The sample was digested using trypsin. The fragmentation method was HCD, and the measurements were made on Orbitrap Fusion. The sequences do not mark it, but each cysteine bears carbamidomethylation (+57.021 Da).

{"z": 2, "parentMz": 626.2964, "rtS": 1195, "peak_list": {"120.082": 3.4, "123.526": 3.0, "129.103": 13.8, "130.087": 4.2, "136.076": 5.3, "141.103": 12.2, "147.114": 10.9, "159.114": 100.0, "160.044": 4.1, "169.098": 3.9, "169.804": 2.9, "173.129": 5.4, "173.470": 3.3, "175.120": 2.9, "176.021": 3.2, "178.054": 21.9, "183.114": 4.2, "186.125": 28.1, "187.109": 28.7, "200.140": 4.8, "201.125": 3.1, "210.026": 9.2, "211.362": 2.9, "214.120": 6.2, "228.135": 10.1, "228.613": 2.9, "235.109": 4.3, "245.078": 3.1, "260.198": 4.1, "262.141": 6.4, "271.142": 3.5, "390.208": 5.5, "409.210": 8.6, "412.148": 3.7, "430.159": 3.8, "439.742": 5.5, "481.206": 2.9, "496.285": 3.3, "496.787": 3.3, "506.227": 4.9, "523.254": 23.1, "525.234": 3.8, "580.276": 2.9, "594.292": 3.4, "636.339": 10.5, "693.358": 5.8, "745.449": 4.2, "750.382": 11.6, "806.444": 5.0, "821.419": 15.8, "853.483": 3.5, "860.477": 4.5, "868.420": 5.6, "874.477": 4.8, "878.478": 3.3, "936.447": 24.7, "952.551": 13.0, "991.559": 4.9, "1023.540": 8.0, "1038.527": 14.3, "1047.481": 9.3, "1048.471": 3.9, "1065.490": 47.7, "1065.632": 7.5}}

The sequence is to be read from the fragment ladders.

The precursor's neutral mass is 1250.578 Da, given m/z 626.2964 and charge 2+.

Stepping through the y ions from the C-terminus, beginning from water plus a proton (19.018):
y1 147.114: +128.096 = K
y2 262.141: +115.027 = D
y3 409.210: +147.069 = F
y4 523.254: +114.044 = N
y5 636.339: +113.085 = L/I
y6 750.382: +114.043 = N
y7 821.419: +71.037 = A
y8 936.447: +115.028 = D
y9 1065.490: +129.043 = E
Beyond the last y ion, up to the whole peptide (MH+): 186.10 = possibly W, or S + V

Result: (186.10 Da)EDANLNFDK, incomplete where a mass is shown. Read L as L or I.

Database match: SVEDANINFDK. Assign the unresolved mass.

Gap 186.10 -> SV (186.100)
The whole peptide comes to 1250.578 Da, against 1250.578 measured.

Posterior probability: 0.99
Assignments:
- y1 +K, 147.114
- y2 +D, 262.141
- y3 +F, 409.210
- y4 +N, 523.254
- y5 +I, 636.339
- y6 +N, 750.382
- y7 +A, 821.419
- y8 +D, 936.447
- y9 +E, 1065.490
- b2 +SV, 187.109
- y1-H2O, 129.103
- y1-NH3, 130.087
- y4-NH3, 506.227
- y9-H2O, 1047.481
- y9-NH3, 1048.471
- b2-H2O, 169.098
- a2, 159.114
- int(NI-CO), 200.140
- int(NI), 228.135
- int(ED), 245.078
- int(EDAN), 430.159
- F immonium, 120.082